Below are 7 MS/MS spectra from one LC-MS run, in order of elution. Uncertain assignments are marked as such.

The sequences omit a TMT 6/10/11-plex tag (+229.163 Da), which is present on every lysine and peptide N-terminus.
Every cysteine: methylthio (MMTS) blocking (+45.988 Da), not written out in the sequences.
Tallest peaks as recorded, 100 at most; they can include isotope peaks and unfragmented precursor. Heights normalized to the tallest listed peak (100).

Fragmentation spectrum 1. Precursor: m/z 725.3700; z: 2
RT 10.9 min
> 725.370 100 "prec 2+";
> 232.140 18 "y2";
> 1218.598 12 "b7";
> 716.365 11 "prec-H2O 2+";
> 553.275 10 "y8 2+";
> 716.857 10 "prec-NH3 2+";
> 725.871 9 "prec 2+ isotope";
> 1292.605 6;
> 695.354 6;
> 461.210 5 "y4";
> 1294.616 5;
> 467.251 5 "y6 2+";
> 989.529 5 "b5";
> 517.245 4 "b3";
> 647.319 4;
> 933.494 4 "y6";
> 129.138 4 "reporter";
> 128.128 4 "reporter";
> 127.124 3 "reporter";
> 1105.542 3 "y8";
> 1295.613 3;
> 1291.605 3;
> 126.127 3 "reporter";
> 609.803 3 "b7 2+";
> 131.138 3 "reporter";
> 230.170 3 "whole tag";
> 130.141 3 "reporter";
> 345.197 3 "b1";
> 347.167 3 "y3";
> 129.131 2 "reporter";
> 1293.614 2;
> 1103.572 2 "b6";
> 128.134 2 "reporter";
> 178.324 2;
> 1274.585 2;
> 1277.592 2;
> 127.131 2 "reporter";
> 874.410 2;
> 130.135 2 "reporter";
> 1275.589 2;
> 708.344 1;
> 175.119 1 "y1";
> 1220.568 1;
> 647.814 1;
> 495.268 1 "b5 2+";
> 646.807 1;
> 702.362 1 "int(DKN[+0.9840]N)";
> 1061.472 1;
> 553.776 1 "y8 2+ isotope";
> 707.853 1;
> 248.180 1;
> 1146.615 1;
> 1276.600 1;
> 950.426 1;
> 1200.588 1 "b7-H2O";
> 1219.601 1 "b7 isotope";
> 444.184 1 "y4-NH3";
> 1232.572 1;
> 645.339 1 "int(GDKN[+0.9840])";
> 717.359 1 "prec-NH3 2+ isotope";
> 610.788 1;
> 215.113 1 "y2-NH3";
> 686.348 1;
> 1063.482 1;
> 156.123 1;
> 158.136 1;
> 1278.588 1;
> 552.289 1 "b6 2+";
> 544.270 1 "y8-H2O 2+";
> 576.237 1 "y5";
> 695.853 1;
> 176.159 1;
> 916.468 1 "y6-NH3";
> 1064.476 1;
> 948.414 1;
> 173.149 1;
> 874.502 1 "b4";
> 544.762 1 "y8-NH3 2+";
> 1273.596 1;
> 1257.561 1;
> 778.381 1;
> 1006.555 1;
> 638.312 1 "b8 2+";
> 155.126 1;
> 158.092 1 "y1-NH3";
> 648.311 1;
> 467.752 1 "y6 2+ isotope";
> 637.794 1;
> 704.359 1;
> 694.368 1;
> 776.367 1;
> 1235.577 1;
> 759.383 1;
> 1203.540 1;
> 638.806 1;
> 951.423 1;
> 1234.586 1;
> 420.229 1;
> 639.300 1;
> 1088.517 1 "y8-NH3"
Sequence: DGDKN[+0.9840]NDGR, probability 99%
Chemical formula: C52[13C]8H98N16[15N]2O23
Calculated monoisotopic mass: 1448.7261 Da
Error: -0.5 ppm

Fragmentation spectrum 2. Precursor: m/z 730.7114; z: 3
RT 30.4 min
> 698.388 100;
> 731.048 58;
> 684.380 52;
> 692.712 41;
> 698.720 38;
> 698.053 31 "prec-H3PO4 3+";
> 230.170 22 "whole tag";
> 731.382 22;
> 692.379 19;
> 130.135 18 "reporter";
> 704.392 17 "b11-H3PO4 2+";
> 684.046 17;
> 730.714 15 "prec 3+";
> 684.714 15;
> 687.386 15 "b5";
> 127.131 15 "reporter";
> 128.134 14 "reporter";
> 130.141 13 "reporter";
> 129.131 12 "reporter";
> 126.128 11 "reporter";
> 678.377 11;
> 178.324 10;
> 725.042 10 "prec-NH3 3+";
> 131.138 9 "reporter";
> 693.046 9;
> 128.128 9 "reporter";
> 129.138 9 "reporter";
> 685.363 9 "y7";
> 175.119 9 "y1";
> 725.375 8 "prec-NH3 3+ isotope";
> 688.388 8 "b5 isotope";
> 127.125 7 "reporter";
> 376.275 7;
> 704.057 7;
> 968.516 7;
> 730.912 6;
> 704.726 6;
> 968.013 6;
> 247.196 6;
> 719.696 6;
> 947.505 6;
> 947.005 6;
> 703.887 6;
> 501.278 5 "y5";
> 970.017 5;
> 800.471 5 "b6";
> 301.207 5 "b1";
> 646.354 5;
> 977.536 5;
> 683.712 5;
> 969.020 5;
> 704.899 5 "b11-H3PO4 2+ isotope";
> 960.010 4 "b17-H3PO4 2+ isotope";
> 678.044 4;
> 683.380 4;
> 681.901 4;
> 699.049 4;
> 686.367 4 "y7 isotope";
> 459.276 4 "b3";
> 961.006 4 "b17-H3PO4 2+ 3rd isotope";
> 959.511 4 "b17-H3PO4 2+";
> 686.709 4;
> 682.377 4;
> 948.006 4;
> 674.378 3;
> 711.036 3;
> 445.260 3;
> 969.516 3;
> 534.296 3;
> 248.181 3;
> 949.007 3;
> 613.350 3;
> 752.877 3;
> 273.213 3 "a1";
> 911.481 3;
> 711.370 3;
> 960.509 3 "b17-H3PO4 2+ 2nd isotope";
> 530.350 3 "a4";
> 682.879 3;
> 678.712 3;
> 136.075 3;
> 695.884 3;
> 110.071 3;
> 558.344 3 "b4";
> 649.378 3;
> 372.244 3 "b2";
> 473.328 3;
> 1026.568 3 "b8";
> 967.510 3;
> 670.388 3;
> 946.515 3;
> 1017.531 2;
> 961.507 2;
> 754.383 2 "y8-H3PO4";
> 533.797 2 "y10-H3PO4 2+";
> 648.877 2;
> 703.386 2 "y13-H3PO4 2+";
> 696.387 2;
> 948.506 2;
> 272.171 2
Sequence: AASVELPQ[+0.9840]RRS[+79.9663]PSPGATR, probability 85%; else another sequence or form, probability 15%
Chemical formula: C86[13C]4H154N28[15N]O32P
Calculated monoisotopic mass: 2189.1157 Da
Error: -1.5 ppm
Protein: Striated muscle-specific serine/threonine-protein kinase (Speg, Q62407)

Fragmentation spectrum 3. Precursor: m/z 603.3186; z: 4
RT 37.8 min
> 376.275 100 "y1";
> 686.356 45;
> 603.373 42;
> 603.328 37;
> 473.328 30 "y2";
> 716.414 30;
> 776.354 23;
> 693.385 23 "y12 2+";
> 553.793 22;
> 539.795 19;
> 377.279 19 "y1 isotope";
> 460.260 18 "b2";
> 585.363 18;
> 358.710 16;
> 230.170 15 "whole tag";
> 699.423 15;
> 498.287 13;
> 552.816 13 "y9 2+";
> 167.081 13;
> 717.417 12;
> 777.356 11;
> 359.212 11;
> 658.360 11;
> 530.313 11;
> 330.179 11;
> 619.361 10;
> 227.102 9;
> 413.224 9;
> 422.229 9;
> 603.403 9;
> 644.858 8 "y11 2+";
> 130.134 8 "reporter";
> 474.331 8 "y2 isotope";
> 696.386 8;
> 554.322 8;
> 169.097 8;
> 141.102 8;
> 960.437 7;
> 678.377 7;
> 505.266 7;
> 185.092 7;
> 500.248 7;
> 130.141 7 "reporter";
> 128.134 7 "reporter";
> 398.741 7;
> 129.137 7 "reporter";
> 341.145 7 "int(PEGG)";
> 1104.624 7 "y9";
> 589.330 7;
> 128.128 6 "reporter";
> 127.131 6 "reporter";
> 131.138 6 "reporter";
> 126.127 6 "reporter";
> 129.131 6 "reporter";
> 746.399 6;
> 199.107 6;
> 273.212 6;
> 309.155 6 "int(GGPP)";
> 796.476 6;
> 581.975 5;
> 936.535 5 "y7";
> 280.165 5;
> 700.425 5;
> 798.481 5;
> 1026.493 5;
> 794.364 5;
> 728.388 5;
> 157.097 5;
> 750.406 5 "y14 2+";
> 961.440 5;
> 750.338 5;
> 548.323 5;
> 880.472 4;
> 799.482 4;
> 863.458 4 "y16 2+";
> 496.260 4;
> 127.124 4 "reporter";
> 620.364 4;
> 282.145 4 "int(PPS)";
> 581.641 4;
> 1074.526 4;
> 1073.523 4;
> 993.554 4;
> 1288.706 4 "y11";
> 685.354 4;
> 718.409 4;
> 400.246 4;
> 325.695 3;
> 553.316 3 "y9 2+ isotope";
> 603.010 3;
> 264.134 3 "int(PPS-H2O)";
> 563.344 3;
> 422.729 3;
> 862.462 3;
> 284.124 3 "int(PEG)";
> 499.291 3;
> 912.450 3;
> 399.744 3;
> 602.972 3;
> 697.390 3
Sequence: ETPQPEGGPPSPAGTPPQ[-17.0265]PK, probability 70%; else another sequence or form, probability 30%

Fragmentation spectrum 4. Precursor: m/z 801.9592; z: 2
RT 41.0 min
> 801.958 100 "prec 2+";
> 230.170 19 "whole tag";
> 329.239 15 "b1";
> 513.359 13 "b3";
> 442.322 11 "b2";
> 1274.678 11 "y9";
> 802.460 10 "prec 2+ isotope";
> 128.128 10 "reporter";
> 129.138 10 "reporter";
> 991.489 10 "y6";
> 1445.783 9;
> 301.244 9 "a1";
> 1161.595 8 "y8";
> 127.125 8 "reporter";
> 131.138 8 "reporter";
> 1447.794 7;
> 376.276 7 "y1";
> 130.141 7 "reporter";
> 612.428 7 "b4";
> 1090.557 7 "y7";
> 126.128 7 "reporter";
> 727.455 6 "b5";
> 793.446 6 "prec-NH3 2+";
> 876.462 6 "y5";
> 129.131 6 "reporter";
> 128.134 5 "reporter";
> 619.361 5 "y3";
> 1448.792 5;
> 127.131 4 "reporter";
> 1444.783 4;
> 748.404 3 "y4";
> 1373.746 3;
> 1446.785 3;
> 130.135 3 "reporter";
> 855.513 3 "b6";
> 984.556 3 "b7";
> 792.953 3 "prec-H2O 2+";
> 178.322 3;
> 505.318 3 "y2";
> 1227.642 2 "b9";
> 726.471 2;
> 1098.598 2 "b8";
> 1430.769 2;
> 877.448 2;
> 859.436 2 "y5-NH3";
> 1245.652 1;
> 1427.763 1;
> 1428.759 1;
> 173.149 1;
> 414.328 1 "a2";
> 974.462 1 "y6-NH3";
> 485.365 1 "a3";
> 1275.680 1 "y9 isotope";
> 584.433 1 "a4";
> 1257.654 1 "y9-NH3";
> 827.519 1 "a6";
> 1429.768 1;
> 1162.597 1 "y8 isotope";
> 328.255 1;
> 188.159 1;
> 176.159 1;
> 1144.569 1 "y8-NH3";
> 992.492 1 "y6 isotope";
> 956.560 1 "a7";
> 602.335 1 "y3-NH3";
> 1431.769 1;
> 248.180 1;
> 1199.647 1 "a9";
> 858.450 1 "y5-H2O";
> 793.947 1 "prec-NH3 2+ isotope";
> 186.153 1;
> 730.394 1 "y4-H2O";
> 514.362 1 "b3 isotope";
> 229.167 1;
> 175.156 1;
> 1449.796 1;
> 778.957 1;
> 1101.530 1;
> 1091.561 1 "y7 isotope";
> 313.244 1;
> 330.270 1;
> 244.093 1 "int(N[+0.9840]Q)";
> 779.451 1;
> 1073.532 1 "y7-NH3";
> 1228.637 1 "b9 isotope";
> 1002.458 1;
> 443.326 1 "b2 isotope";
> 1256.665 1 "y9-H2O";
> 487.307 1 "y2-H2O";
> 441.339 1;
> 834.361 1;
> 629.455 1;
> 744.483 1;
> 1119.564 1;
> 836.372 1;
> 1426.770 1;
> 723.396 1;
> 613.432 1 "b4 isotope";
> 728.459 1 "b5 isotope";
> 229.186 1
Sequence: VLAVN[+0.9840]QENEK, probability 85%; else VLAVNQ[+0.9840]ENEK, probability 15%
Too few site-determining ions to place the modification firmly.
Chemical formula: C64[13C]8H121N15[15N]2O23
Calculated monoisotopic mass: 1601.9030 Da
Error: +0.5 ppm
Protein: Alpha-actinin-3 (Actn3, O88990)

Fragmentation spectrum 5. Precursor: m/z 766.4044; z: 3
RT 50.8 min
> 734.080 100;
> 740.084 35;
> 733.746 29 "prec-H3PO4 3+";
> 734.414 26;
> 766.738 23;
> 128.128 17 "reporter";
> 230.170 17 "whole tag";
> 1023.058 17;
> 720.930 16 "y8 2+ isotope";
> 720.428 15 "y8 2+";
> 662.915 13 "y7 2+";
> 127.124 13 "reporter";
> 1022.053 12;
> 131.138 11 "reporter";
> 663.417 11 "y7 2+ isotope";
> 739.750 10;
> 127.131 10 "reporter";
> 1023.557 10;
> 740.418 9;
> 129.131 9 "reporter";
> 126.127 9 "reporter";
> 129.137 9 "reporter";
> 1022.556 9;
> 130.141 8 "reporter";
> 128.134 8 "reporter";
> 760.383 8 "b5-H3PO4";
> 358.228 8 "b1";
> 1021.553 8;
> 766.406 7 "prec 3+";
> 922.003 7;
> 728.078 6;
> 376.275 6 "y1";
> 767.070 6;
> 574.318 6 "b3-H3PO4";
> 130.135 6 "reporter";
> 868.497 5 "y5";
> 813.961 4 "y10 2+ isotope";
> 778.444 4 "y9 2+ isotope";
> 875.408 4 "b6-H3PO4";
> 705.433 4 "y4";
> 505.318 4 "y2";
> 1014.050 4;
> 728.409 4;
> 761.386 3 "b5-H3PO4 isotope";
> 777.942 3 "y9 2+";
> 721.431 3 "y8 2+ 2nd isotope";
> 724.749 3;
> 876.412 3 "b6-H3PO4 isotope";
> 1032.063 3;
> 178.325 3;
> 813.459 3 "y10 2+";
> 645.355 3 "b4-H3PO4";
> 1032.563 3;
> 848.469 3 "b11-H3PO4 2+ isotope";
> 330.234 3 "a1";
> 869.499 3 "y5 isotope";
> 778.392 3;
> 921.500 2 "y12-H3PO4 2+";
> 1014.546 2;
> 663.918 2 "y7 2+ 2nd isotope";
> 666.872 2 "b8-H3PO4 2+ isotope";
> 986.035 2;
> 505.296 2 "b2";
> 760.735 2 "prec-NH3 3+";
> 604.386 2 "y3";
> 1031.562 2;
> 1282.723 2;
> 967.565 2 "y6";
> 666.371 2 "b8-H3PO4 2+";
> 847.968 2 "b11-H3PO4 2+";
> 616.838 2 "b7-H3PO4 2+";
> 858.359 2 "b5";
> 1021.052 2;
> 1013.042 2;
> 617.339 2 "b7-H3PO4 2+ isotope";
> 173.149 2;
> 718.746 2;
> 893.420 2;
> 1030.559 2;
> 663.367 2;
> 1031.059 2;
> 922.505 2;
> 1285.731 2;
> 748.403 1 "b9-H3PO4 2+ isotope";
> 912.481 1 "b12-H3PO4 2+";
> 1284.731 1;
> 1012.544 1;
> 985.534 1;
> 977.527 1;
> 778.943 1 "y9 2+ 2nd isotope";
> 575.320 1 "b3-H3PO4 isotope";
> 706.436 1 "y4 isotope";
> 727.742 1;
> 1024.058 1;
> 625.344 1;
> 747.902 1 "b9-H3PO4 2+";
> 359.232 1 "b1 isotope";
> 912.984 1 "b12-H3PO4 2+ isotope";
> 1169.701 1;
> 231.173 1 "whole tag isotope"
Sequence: QFS[+79.9663]AN[+0.9840]DKVYTVEK, probability 90%
Chemical formula: C92[13C]12H165N19[15N]3O33P
Calculated monoisotopic mass: 2296.1961 Da
Error: -2.0 ppm
Protein: Phosphoglucomutase-1 (Pgm1, Q9D0F9)

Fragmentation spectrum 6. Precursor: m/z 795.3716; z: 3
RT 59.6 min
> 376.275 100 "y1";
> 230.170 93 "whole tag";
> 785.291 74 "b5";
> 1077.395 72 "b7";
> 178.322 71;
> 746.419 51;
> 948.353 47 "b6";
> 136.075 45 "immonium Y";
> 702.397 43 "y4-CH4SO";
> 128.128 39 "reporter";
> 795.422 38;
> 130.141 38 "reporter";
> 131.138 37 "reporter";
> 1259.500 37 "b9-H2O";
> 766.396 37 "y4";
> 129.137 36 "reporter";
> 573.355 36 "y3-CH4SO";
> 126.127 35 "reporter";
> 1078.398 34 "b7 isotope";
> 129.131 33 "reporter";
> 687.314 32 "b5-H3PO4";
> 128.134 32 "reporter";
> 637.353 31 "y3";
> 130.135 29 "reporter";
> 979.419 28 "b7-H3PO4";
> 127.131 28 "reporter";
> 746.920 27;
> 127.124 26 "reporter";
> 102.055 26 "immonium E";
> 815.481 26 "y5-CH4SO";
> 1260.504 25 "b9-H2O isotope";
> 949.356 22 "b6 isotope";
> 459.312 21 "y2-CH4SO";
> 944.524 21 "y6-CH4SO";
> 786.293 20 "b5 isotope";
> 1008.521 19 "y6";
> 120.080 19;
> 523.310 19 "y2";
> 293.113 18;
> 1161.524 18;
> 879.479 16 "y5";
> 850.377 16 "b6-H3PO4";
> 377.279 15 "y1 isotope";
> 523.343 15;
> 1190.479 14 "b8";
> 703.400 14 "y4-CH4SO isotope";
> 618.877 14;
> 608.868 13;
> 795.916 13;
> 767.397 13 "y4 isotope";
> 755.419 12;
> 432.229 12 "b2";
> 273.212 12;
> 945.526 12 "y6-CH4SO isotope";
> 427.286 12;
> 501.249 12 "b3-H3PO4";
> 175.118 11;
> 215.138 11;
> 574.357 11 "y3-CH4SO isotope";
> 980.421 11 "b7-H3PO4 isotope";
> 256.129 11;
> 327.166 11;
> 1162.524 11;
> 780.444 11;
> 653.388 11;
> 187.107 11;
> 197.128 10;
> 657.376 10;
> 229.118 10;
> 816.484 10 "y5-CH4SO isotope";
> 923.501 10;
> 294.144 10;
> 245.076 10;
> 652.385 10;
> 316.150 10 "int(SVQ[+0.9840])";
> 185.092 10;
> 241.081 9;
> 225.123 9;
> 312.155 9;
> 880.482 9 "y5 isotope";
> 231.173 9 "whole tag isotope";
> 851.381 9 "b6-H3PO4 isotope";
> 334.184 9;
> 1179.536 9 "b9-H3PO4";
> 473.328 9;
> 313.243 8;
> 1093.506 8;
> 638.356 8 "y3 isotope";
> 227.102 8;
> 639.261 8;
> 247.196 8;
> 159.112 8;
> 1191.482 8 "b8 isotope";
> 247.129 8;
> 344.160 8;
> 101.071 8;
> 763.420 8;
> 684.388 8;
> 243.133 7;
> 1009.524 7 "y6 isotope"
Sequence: SDS[+79.9663]GEYELSVQ[+0.9840]IENM[+15.9949]K, probability 80%; else SDS[+79.9663]GEYELSVQIENM[+15.9949]K with an M+1 precursor, probability 10%
The 1 Da shift has two readings: isotope or deamidation.
Protein: Myosin-binding protein C, fast-type (Mybpc2, Q5XKE0)

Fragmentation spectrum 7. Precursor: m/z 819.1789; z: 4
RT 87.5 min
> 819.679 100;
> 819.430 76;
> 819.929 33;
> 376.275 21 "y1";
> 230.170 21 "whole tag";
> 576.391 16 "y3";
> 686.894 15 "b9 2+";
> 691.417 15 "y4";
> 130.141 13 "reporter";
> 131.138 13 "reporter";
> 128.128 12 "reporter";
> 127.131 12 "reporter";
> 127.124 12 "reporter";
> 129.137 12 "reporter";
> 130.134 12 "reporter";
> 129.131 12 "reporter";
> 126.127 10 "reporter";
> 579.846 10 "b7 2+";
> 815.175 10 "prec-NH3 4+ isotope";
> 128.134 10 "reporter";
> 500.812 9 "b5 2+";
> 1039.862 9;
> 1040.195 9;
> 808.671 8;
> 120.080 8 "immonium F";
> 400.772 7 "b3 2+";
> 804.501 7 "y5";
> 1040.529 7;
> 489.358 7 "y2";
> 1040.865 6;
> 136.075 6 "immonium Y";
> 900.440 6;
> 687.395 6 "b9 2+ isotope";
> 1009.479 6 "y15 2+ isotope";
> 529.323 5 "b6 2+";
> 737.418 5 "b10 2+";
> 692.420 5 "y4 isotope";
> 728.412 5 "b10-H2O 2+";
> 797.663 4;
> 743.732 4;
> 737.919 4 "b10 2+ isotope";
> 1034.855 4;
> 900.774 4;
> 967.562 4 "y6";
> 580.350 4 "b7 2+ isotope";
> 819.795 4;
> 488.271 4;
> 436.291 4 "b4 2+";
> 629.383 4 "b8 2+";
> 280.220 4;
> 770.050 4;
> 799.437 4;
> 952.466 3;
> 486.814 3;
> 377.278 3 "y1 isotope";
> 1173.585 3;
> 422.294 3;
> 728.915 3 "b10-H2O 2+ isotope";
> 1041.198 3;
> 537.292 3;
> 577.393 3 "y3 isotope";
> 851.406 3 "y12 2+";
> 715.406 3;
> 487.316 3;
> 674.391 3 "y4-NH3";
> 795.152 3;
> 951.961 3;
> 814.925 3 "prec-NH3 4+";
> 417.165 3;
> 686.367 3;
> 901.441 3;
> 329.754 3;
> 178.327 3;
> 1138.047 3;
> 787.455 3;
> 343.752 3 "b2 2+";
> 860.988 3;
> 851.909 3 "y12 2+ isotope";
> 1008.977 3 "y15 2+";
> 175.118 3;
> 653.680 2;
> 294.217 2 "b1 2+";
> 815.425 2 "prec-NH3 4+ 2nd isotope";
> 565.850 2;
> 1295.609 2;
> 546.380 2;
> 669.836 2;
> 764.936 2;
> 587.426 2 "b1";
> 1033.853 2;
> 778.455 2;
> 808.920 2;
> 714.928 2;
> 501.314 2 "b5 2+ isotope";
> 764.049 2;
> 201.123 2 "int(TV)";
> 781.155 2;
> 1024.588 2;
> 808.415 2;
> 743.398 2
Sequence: KVNAEGTVDTVFSEVCTYLDSLK, carrying a sodium ion in place of a proton (+21.982 Da) at an undetermined site, probability 90%
Protein: Adenylate kinase isoenzyme 1 (Ak1, Q9R0Y5)

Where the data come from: The material is from Mus musculus. The study asks how the natural compound Corylin delays aging in mice, using proteome, phosphoproteome and lysine acetylome profiling of quadriceps, kidney and liver from male and female mice. Young, aged, and aged Corylin-treated mice are compared, with samples multiplexed by TMT 10-plex labeling alongside a pooled reference channel. These runs are the phosphoproteome part. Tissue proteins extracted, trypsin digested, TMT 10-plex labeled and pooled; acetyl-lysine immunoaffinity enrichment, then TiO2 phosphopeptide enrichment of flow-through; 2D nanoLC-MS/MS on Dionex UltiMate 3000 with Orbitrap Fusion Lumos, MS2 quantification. Experimental condition: strain: C57BL/6J; material: quadriceps muscle; extract: TiO2 phosphopeptide enrichment (acetyl-lysine flow-through); sex: female; mixed groups: young, aged, aged + Corylin, pooled reference. Digestion enzyme: trypsin. Data acquired on Orbitrap Fusion Lumos.